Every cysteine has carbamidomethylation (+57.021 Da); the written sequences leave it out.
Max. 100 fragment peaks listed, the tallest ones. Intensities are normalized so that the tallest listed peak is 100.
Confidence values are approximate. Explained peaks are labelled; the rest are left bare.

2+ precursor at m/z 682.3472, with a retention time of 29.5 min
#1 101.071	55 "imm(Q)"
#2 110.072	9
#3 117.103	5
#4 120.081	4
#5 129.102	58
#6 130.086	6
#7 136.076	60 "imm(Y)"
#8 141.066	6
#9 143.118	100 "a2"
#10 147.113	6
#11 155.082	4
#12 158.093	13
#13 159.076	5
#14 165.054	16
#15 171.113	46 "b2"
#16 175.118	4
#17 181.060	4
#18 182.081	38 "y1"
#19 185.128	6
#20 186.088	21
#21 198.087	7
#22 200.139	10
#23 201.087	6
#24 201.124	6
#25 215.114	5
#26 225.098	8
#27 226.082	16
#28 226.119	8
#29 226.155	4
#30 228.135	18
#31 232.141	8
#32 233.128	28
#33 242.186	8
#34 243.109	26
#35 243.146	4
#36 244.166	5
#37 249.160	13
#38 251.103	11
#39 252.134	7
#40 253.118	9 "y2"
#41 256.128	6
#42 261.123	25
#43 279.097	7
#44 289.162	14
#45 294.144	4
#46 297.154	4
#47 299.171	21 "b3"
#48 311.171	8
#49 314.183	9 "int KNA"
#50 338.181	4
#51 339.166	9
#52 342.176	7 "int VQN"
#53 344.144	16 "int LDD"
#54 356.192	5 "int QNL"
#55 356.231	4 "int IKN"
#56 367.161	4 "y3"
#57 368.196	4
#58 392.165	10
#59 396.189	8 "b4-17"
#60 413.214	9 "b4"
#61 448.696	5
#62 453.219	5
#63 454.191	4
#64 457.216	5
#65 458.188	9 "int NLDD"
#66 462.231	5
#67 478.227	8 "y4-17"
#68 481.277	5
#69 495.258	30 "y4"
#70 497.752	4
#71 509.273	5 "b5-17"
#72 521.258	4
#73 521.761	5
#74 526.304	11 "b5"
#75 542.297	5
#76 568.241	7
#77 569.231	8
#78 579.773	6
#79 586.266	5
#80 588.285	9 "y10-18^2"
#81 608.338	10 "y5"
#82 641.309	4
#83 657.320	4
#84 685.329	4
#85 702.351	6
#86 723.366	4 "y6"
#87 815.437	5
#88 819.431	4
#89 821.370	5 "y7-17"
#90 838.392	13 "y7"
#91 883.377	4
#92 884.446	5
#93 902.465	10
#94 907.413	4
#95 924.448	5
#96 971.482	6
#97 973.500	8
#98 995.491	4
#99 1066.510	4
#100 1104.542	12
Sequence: AVQNLDDIKNAY, high
Modifications: none
Calculated mass: 1362.6779 Da
Explained intensity: 44%
Measured neutral mass: 1362.680 Da
Peptide ends: one end was not made by the enzyme
Order not fixed by the main ion series: A1-V2

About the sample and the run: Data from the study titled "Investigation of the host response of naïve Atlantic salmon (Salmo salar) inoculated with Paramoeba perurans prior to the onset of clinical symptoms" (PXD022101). This sample is of Salmo salar origin. Digest: trypsin. Mass spectrometer Q Exactive, fragmentation HCD.